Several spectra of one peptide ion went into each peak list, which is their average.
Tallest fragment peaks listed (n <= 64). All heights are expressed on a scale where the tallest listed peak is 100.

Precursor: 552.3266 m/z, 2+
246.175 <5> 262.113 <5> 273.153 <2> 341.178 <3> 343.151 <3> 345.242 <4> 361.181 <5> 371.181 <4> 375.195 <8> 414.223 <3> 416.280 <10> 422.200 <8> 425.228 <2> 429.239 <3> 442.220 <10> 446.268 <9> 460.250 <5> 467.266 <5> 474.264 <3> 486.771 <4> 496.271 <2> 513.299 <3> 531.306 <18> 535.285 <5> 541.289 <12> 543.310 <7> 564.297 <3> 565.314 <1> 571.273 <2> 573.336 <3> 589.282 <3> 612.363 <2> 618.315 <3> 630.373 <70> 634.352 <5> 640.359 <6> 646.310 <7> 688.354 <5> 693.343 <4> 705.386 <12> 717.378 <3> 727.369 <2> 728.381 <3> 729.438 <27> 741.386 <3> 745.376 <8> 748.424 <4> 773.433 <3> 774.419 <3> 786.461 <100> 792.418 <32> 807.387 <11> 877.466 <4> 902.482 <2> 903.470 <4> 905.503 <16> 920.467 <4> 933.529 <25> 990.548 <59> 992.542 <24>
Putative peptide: LGFGVVDAVVK
Match confidence: near certain, 99%
Alternatives: none
Chemical formula: C52H86N12O14
Theoretical neutral mass: 1102.6386 Da
Bond coverage: 9 of 10
Fragment ions: 246.175 [y2] | 262.113 [internal-GFG] | 345.242 [y3] | 361.181 [internal-GFGV] | 371.181 [internal-GVVD] | 375.195 [b4] | 416.280 [y4] | 446.268 [a5] | 467.266 [y9 2+] | 474.264 [b5] | 486.771 [y10-H2O 2+] | 513.299 [y5-H2O] | 531.306 [y5] | 543.310 [precursor-H2O 2+] | 573.336 [b6] | 612.363 [y6-H2O] | 630.373 [y6] | 688.354 [b7] | 729.438 [y7] | 741.386 [b8-H2O] | 786.461 [y8] | 933.529 [y9] | 990.548 [y10]

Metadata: Sample species: Zea mays. Fragmented using CID.